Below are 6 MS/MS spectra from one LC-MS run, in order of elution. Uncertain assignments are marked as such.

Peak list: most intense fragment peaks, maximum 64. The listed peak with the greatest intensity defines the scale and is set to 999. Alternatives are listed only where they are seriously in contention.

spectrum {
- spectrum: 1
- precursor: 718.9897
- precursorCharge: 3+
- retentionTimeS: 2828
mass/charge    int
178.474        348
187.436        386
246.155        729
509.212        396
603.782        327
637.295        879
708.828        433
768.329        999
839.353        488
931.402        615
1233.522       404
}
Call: KAPSHFEPDQSYMSGSQMK (0.60)
Identified fragments: 603.782 [b11-H2O++]; 637.295 [y6+]; 768.329 [y7+]; 931.402 [y8+]

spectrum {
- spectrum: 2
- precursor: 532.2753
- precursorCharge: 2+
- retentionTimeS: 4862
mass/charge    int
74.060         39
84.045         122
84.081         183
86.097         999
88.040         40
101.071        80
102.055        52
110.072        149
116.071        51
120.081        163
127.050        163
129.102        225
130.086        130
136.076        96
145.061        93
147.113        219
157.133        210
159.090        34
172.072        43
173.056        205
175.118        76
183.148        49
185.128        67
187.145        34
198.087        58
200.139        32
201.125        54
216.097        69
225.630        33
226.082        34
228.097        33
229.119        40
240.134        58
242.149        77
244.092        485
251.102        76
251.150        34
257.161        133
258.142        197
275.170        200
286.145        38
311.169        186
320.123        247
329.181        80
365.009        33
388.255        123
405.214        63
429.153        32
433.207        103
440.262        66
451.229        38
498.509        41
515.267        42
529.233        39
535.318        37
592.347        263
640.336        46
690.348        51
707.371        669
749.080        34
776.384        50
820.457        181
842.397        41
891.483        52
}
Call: GDALDGFIQK (0.99)
Identified fragments: 84.045 [imm(Q-NH3)]; 84.081 [imm(K-NH3)]; 86.097 [imm(L/I)]; 88.040 [imm(D)]; 101.071 [imm(Q)]; 120.081 [imm(F)]; 129.102 [y1-H2O+]; 130.086 [y1-NH3+]; 145.061 [a2+]; 147.113 [y1+]; 157.133 [internal AL-CO]; 173.056 [b2+]; 185.128 [internal AL]; 201.125 [internal LD-CO]; 216.097 [a3+]; 226.082 [b3-H2O+]; 229.119 [internal LD]; 242.149 [internal IQ]; 244.092 [b3+]; 257.161 [y2-H2O+]; 258.142 [y2-NH3+]; 275.170 [y2+]; 320.123 [internal DGF]; 388.255 [y3+]; 433.207 [internal LDGF]; 529.233 [b6+]; 535.318 [y4+]; 592.347 [y5+]; 690.348 [y6-NH3+]; 707.371 [y6+]; 820.457 [y7+]; 891.483 [y8+]

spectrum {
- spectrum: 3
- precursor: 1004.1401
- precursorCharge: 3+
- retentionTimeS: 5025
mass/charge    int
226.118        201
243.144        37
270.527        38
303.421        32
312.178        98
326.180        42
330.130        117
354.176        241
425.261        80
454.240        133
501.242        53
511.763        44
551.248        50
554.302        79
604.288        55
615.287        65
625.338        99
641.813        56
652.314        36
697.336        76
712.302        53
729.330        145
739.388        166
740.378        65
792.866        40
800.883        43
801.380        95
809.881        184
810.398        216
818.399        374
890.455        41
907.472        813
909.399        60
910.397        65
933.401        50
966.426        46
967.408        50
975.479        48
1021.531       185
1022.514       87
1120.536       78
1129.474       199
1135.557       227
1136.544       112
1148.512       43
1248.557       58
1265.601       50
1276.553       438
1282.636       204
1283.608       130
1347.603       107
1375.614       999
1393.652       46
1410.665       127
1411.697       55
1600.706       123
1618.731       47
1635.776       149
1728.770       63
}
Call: AEELAEEHGYFVPQQFNNPANAEIHR (0.99)
Identified fragments: 226.118 [internal PQ]; 312.178 [y2+]; 330.130 [b3+]; 354.176 [internal PQQ]; 425.261 [y3+]; 454.240 [y8++]; 501.242 [internal PQQF]; 554.302 [y4+]; 615.287 [internal PQQFN]; 625.338 [y5+]; 641.813 [y11++]; 697.336 [y12-NH3++]; 729.330 [internal PQQFNN]; 739.388 [y6+]; 800.883 [b14++]; 809.881 [y14-NH3++]; 818.399 [y14++]; 890.455 [y8-NH3+]; 907.472 [y8+]; 909.399 [b8+]; 910.397 [b8+ isotope]; 966.426 [b9+]; 1021.531 [y9+]; 1129.474 [b10+]; 1135.557 [y10+]; 1248.557 [a11+]; 1265.601 [y11-NH3+]; 1276.553 [b11+]; 1282.636 [y11+]; 1375.614 [b12+]; 1393.652 [y12-NH3+]; 1410.665 [y12+]; 1600.706 [b14+]; 1635.776 [y14+]; 1728.770 [b15+]

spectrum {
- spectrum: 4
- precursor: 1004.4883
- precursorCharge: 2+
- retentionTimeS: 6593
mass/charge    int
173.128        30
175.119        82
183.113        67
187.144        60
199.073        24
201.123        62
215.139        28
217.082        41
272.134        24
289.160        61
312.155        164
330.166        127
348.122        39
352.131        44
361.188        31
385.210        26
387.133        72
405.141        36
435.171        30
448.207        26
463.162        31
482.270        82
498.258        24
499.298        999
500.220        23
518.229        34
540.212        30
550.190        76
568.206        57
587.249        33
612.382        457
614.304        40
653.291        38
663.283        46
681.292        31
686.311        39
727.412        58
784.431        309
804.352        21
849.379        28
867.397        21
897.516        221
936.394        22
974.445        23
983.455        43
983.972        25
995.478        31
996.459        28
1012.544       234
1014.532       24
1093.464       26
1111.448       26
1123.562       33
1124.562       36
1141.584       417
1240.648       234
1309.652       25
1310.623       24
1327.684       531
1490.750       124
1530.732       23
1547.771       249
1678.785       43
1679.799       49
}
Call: LSEMGYSVEDLGDIPINR (0.99)
Identified fragments: 173.128 [a2+]; 175.119 [y1+]; 183.113 [b2-H2O+]; 199.073 [internal SE-H2O]; 201.123 [b2+]; 217.082 [internal SE]; 272.134 [y2-NH3+]; 289.160 [y2+]; 312.155 [b3-H2O+]; 330.166 [b3+]; 348.122 [internal SEM]; 352.131 [internal MGY]; 405.141 [internal SEMG]; 482.270 [y4-NH3+]; 498.258 [y9-NH3++]; 499.298 [y4+]; 500.220 [b5-H2O+]; 518.229 [b5+]; 612.382 [y5+]; 653.291 [a6+]; 663.283 [b6-H2O+]; 681.292 [b6+]; 727.412 [y6+]; 784.431 [y7+]; 849.379 [b8-H2O+]; 867.397 [b8+]; 897.516 [y8+]; 995.478 [precursor-H2O++]; 1012.544 [y9+]; 1111.448 [b10+]; 1123.562 [y10-H2O+]; 1124.562 [y10-NH3+]; 1141.584 [y10+]; 1240.648 [y11+]; 1327.684 [y12+]; 1490.750 [y13+]; 1530.732 [y14-NH3+]; 1547.771 [y14+]

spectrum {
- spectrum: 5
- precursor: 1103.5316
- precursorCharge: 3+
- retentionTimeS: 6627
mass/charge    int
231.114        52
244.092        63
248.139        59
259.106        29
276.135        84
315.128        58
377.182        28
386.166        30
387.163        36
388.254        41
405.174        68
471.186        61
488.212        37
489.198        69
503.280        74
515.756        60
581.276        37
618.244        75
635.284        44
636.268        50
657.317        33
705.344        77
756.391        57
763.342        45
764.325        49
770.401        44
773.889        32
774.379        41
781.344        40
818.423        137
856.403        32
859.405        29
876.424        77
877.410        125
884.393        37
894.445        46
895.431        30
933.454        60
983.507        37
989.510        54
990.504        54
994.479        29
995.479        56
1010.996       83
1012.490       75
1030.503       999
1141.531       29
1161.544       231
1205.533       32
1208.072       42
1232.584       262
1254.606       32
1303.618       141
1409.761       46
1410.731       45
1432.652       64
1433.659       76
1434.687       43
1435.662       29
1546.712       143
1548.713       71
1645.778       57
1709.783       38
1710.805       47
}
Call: QFETFQILNEKGEVVNEAAMPDLSDDQLK (0.90)
Identified fragments: 244.092 [internal NE]; 248.139 [a2+]; 259.106 [b2-NH3+]; 276.135 [b2+]; 315.128 [internal NEA]; 377.182 [a3+]; 386.166 [internal NEAA]; 387.163 [b3-H2O+]; 388.254 [y3+]; 405.174 [b3+]; 488.212 [b4-H2O+]; 489.198 [b4-NH3+]; 503.280 [y4+]; 515.756 [y9++]; 581.276 [y10++]; 635.284 [b5-H2O+]; 636.268 [b5-NH3+]; 705.344 [y6+]; 763.342 [b6-H2O+]; 764.325 [b6-NH3+]; 773.889 [b13-H2O++]; 774.379 [b13-NH3++]; 781.344 [b6+]; 818.423 [y7+]; 876.424 [b7-H2O+]; 877.410 [b7-NH3+]; 894.445 [b7+]; 933.454 [y8+]; 989.510 [b8-H2O+]; 990.504 [b8-NH3+]; 994.479 [b17-H2O++]; 1012.490 [y9-H2O+]; 1030.503 [y9+]; 1161.544 [y10+]; 1208.072 [y22++]; 1232.584 [y11+]; 1303.618 [y12+]; 1432.652 [y13+]; 1433.659 [y13+ isotope]; 1546.712 [y14+]; 1645.778 [y15+]

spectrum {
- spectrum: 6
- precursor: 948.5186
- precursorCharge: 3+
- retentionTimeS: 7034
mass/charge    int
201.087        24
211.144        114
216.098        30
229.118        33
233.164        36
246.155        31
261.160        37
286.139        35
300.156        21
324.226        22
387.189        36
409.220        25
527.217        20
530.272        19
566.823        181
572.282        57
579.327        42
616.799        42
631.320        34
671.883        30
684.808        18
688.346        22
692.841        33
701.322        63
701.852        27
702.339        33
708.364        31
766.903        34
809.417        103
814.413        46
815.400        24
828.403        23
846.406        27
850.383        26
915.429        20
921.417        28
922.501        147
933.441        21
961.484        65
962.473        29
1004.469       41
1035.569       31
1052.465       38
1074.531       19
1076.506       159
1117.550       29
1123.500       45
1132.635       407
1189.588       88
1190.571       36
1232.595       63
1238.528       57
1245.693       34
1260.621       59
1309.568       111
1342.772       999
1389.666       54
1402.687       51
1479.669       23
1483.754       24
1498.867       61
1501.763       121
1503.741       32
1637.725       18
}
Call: GTGKWTSQSALDLGVPLPIITESVFAR (0.99)
Identified fragments: 211.144 [internal PL]; 216.098 [b3+]; 229.118 [internal LD]; 246.155 [y2+]; 286.139 [internal DLG]; 300.156 [internal ALD]; 324.226 [internal LPI]; 387.189 [internal SALD]; 530.272 [b5+]; 566.823 [y10++]; 579.327 [y5+]; 616.799 [b12++]; 631.320 [b6+]; 671.883 [y12++]; 692.841 [b14-H2O++]; 701.322 [b7-NH3+]; 701.852 [b14++]; 708.364 [y6+]; 809.417 [y7+]; 828.403 [b8-H2O+]; 846.406 [b8+]; 915.429 [b9-H2O+]; 922.501 [y8+]; 933.441 [b9+]; 1004.469 [b10+]; 1035.569 [y9+]; 1117.550 [b11+]; 1132.635 [y10+]; 1232.595 [b12+]; 1342.772 [y12+]; 1402.687 [b14+]; 1483.754 [b15-H2O+]; 1498.867 [y14+]; 1501.763 [b15+]
Apparently also in the isolation window: EAGKPWNEADADTAEAIDFLEYYAR (3+), giving 201.087 [b2+]; 409.220 [y3+]; 572.282 [y4+]; 814.413 [y6+]; 961.484 [y7+]; 1076.506 [y8+]; 1189.588 [y9+]; 1260.621 [y10+]; 1389.666 [y11+]

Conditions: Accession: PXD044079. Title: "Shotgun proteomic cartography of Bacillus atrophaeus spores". Taxonomy: Bacillus atrophaeus ATCC 9372. Conditions of this sample: strain: ATCC 9372; material: spores; extract: SDS-PAGE single band, trypsin digest. The sample was digested using trypsin. Instrument used: Q Exactive HF.